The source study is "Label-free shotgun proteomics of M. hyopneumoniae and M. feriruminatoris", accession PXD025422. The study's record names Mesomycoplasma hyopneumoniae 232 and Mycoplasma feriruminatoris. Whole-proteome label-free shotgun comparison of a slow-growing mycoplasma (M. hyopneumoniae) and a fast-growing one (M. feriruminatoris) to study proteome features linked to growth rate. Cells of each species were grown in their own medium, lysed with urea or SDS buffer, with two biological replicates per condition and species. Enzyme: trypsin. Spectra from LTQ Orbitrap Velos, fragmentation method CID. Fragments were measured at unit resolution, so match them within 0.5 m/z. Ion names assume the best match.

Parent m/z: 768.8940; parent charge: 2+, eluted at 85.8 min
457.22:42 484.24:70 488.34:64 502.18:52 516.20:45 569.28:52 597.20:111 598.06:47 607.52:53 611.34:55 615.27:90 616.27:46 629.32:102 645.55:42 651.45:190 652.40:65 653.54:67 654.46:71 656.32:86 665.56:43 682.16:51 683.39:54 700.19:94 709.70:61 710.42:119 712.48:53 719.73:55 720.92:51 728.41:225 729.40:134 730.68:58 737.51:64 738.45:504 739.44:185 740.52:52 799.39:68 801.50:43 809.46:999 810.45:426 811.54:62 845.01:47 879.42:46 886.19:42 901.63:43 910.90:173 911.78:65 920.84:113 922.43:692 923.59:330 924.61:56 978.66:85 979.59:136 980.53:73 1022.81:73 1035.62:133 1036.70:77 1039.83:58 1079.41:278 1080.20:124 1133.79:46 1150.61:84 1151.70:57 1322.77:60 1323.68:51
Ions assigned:
- 488.34: y4
- 651.45: y5
- 738.45: y6
- 809.46: y7
- 922.43: y8
- 1035.62: y9
- 1150.61: y10
- 1322.77: y12
- 502.18: b5
- 615.27: b6
- 728.41: b7
- 799.39: b8
- 484.24: b5-18
- 597.20: b6-18
- 710.42: b7-18 or y13-18^2
- 598.06: b6-18 M+1
- 616.27: b6 M+1
- 652.40: y5 M+1
- 729.40: b7 M+1
- 739.44: y6 M+1
- 810.45: y7 M+1
- 923.59: y8 M+1
- 1036.70: y9 M+1
- 1151.70: y10 M+1
- 1323.68: y12 M+1
Proposed peptides:
1. VDGN[Deamidated]DLLASYEVIK: 95%
Elemental formula: C68H109N15O25; Precursor error: +1.0 ppm; Matched intensity: 63%; Bond coverage: 8 of 13; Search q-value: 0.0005; Species: Mesomycoplasma hyopneumoniae; Order not fixed by the main ion series: V1-D2, G3-N4, E11-K14